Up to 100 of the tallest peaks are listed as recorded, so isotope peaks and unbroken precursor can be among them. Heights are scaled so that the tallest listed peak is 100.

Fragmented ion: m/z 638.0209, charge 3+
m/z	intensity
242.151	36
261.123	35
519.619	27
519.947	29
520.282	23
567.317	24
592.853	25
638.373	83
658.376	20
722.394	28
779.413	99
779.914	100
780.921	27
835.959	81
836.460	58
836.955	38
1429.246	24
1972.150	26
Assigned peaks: y10(2+) at 592.853, y13(2+) at 779.413, y14(2+) at 835.959, b3 at 242.151, y13(2+) 13C at 779.914, y14(2+) 13C at 836.460, y14(2+) 13C2 at 836.955
Peptide: GAILDEEALIDALREKR
Reliability: 0.60
Measured neutral mass: 1911.041 Da

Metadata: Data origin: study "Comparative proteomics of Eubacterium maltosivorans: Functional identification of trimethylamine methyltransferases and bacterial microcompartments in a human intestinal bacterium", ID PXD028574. In terms of species, the sample is from Eubacterium maltosivorans. Recorded for this sample: material: cells; medium: basal medium with 2.5 g/L peptone and 2.5 g/L yeast extract; treatment: carnitine; dose: 20 mM; time: late exponential phase. Digestion protease: trypsin. Run on Orbitrap Exploris 480, fragmented with HCD.